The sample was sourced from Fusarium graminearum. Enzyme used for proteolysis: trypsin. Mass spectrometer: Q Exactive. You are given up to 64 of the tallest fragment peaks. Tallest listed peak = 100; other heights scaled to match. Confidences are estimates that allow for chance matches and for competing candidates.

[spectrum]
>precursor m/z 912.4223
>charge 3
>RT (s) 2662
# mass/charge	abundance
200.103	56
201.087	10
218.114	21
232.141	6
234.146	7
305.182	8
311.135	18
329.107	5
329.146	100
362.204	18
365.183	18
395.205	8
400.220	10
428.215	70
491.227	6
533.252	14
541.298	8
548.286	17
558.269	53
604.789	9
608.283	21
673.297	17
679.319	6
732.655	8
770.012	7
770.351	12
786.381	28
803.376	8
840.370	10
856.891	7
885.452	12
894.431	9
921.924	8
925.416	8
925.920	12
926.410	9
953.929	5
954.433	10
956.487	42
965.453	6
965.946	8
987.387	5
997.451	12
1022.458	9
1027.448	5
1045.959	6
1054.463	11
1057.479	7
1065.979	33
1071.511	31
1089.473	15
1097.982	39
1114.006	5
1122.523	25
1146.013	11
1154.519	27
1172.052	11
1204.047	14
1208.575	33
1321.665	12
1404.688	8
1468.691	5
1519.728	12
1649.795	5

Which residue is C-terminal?
The residue is arginine (R).

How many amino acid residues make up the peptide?
Number of residues: 24.

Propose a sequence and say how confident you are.
1. [+42.0106]-SAQVISNSGHEDM[+15.9949]IHDAVLDYYGR	highly likely

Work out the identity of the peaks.
200.103 [int. AQ] | 201.087 [b2] | 232.141 [y2] | 311.135 [b3-H2O] | 329.146 [b3] | 395.205 [y3] | 400.220 [a4] | 428.215 [b4] | 541.298 [b5] | 558.269 [y4] | 604.789 [y10²⁺] | 673.297 [y5] | 786.381 [y6] | 856.891 [y14²⁺] | 885.452 [y7] | 921.924 [y16-CH4SO²⁺] | 925.416 [y15²⁺] | 925.920 [y15²⁺ 13C] | 953.929 [y16²⁺] | 954.433 [y16²⁺ 13C] | 956.487 [y8] | 997.451 [y17²⁺] | 1022.458 [y18-CH4SO²⁺] | 1045.959 [y18-NH3²⁺] | 1054.463 [y18²⁺] | 1065.979 [y19-CH4SO²⁺] | 1071.511 [y9] | 1097.982 [y19²⁺] | 1122.523 [y20-CH4SO²⁺] | 1146.013 [y20-NH3²⁺] | 1154.519 [y20²⁺] | 1172.052 [y21-CH4SO²⁺] | 1204.047 [y21²⁺] | 1208.575 [y10] | 1321.665 [y11] | 1404.688 [y12-CH4SO] | 1468.691 [y12] | 1519.728 [y13-CH4SO]

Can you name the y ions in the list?
y2, y3, y4, y5, y6, y7, y8, y9, y10, y11, y12, y14, y15, y16, y17, y18, y19, y20 and y21.

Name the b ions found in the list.
b2, b3, b4 and b5.

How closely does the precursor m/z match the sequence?
Expected m/z 912.4170; deviation +5.8 ppm.